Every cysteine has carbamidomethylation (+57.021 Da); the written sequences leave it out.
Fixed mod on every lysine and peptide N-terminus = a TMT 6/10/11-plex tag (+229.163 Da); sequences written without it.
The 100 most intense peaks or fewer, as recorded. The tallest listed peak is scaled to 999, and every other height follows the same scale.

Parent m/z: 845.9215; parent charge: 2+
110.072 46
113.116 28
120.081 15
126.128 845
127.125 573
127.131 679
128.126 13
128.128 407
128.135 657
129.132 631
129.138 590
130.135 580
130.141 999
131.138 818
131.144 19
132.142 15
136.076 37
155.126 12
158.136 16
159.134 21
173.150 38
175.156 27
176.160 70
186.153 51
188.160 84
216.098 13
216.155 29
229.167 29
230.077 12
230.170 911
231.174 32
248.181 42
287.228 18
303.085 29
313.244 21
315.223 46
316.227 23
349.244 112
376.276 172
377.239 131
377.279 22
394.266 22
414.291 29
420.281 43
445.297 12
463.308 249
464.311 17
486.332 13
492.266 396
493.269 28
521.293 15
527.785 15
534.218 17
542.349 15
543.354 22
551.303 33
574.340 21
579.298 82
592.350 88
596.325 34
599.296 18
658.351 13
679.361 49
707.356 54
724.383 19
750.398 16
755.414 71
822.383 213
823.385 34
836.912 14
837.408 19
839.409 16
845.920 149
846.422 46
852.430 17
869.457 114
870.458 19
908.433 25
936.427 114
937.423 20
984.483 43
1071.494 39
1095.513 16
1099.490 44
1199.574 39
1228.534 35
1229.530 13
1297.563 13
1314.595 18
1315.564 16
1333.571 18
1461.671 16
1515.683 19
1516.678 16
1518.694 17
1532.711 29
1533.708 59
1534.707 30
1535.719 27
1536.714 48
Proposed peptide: FDSQDNYESK - firm, 99%
Formula: C68[13C]8H113N15[15N]2O26 | Share of listed intensity explained: 90% | Backbone bonds with an ion: 9 of 9 | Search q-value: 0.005 | Measured neutral mass: 1689.828 Da | Peptide ends: one end was not made by the enzyme
Interpreted peaks:
- 376.276: y1
- 463.308: y2
- 592.350: y3
- 755.414: y4
- 869.457: y5
- 984.483: y6
- 1199.574: y8
- 1314.595: y9
- 377.239: b1
- 492.266: b2
- 579.298: b3
- 707.356: b4
- 822.383: b5
- 936.427: b6
- 1099.490: b7
- 1228.534: b8
- 1315.564: b9
- 445.297: y2-H2O
- 574.340: y3-H2O
- 852.430: y5-NH3
- 1095.513: y7-NH3
- 1297.563: b9-H2O
- 349.244: a1
- 551.303: a3
- 679.361: a4
- 908.433: a6
- 1071.494: a7
- 836.912: parent-H2O^2
- 837.408: parent-NH3^2
- 845.920: parent^2
- 216.098: internal SQ
- 230.077: internal DN
- 120.081: immonium F
- 136.076: immonium Y
- 230.170: tag ion
- 126.128: reporter ion
- 127.125: reporter ion
- 127.131: reporter ion
- 128.126: reporter ion
- 128.128: reporter ion
- 128.135: reporter ion
- 129.132: reporter ion
- 129.138: reporter ion
- 130.135: reporter ion
- 130.141: reporter ion
- 131.138: reporter ion
- 131.144: reporter ion
- 132.142: reporter ion isotope
- 231.174: tag ion isotope
- 377.279: y1 isotope
- 464.311: y2 isotope
- 493.269: b2 isotope
- 823.385: b5 isotope
- 846.422: parent^2 isotope
- 870.458: y5 isotope
- 937.423: b6 isotope
- 1229.530: b8 isotope

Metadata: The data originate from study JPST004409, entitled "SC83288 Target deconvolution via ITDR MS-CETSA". organism=Plasmodium falciparum. The protein sample was treated with trypsin for digestion. Fragment spectra were generated by HCD and measured on Q Exactive.